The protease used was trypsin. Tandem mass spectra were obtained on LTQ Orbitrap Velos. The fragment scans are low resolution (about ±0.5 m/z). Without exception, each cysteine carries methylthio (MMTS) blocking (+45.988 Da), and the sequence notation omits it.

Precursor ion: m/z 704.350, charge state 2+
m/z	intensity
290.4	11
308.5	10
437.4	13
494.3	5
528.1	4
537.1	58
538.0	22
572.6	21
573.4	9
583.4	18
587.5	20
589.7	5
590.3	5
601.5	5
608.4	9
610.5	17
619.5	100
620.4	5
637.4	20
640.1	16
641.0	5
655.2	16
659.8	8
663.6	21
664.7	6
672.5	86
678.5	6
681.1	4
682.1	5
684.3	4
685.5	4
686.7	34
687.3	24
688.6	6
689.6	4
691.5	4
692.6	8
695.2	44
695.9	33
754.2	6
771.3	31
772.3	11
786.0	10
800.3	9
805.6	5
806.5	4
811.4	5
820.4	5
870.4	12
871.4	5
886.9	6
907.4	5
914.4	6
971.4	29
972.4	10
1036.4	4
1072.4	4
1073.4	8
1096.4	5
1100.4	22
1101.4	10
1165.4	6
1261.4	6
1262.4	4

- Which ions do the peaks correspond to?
  y4 = 494.3, y5 +N = 608.4, y6 +Y = 771.3, y7 +V = 870.4, y8 +T = 971.4, y9 +E = 1100.4, y10^2+ +H = 619.5, b4 = 437.4, b6 +TV = 637.4, b7 +Y = 800.3, b8 +N = 914.4, b11 +SIM[Oxidation] = 1261.4, y5-H2O = 590.3, y6-NH3 = 754.2, b10-H2O = 1096.4, parent-H2O^2+ = 695.2, y6 isotope = 772.3, y7 isotope = 871.4, y8 isotope = 972.4, y9 isotope = 1101.4, b11 isotope = 1262.4

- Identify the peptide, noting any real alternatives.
  GIHETVYNSIM[Oxidation]K
Estimated confidence: high

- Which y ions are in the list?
  y4, y5, y6, y7, y8, y9 and y10.